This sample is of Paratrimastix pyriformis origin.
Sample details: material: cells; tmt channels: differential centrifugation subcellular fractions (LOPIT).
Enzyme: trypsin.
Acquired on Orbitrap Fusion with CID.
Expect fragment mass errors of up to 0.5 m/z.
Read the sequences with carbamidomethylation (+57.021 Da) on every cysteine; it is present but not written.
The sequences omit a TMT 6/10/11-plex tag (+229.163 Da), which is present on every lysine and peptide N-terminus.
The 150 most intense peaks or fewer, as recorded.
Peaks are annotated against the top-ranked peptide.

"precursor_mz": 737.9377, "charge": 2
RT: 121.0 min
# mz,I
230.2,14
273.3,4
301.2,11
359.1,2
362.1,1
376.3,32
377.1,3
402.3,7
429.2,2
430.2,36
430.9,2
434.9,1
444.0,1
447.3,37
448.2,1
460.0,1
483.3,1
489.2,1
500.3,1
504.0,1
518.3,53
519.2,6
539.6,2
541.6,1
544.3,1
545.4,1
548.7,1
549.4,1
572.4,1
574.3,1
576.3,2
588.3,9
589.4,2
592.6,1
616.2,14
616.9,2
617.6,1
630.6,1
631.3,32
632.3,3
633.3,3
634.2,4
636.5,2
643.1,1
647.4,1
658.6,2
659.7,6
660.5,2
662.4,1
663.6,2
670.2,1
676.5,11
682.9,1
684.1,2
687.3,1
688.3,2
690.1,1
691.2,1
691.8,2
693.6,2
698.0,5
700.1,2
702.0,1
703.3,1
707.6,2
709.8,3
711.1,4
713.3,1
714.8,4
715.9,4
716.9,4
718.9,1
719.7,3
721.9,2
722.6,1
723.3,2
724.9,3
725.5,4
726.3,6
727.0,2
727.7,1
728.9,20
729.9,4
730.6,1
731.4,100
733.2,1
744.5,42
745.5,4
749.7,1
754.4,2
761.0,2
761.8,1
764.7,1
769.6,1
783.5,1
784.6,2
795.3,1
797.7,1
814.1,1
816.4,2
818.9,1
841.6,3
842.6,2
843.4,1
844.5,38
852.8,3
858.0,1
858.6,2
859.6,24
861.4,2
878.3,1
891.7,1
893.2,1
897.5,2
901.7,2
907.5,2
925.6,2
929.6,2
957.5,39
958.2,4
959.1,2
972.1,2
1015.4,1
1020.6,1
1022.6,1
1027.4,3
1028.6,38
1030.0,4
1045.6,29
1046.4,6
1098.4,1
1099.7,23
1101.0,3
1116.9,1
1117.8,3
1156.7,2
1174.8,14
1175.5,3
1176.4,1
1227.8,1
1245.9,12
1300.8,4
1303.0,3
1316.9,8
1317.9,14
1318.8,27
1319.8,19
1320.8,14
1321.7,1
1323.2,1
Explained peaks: 376.3 y1, 447.3 y2, 518.3 y3, 631.3 y4, 744.5 y5, 859.6 y6, 1045.6 y7, 1174.8 y8, 301.2 b1, 430.2 b2, 616.2 b3, 731.4 b4, 844.5 b5, 957.5 b6, 1028.6 b7, 1099.7 b8, 841.6 y6-H2O, 273.3 a1, 402.3 a2, 588.3 a3, 929.6 a6, 728.9 precursor-H2O 2+, 377.1 y1 isotope, 448.2 y2 isotope, 519.2 y3 isotope, 632.3 y4 isotope, 745.5 y5 isotope, 842.6 y6-H2O isotope, 1046.4 y7 isotope
Shortlist:
* AEWDLLAAK, 99%
Modifications: only the fixed ones
Explained intensity: 66%
Backbone bonds with an ion: 8 of 8
Protein match: von Willebrand factor type A domain (PAPYR_1358, A0ABQ8USR7)
Location: 913-921
Protein's organism: Paratrimastix pyriformis
Precursor neutral mass: 1473.861 Da
Order taken from the database: none